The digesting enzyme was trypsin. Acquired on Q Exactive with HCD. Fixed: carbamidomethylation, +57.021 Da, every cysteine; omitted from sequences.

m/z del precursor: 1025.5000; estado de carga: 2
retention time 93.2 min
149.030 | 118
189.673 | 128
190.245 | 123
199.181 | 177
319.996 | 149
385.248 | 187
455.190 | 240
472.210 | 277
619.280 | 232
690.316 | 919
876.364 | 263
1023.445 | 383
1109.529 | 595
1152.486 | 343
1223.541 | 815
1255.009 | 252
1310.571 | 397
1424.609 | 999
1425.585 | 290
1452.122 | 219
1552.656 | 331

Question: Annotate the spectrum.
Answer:
472.210: y3+
619.280: y4+
690.316: y5+
876.364: y7+
1023.445: y8+
1152.486: y9+
1223.541: y10+
1310.571: y11+
1424.609: y12+
1552.656: y13+
385.248: b4+
455.190: y3-NH3+
199.181: a2+

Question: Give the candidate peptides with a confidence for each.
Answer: IIGTLQNSAEFADAFHCR (secure, 99%)

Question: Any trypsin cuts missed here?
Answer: None present.